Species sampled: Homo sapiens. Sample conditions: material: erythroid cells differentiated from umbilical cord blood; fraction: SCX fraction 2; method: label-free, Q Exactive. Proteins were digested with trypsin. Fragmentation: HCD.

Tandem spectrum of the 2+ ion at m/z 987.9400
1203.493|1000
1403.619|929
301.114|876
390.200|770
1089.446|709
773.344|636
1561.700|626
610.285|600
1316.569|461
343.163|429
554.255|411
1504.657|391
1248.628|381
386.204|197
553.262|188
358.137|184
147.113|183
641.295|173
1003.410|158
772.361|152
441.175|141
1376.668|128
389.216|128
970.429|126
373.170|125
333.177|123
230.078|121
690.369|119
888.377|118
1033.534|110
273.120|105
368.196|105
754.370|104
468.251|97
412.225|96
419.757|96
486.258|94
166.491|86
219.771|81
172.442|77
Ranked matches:
1) IGGDAGTSLNSNDYGYGGQ[+0.9840]K - secure
Chemical formula: C82H123N23O34
Mass error: +2.6 ppm
Explained intensity: 78%
Backbone bonds with an ion: 14 of 19
From protein: Far upstream element-binding protein 1 (FUBP1, Q96AE4)
Location: 45-64
Species: Homo sapiens
Ions assigned: 147.113 [y1], 333.177 [y3], 390.200 [y4], 553.262 [y5], 610.285 [y6], 773.344 [y7], 888.377 [y8], 1089.446 [y10], 1203.493 [y11], 1316.569 [y12], 1403.619 [y13], 1504.657 [y14], 1561.700 [y15], 343.163 [b4], 373.170 [y4-NH3], 554.255 [b7-H2O], 641.295 [b8-H2O], 754.370 [b9-H2O], 230.078 [int. ND], 301.114 [int. GGDA], 441.175 [int. YGYG]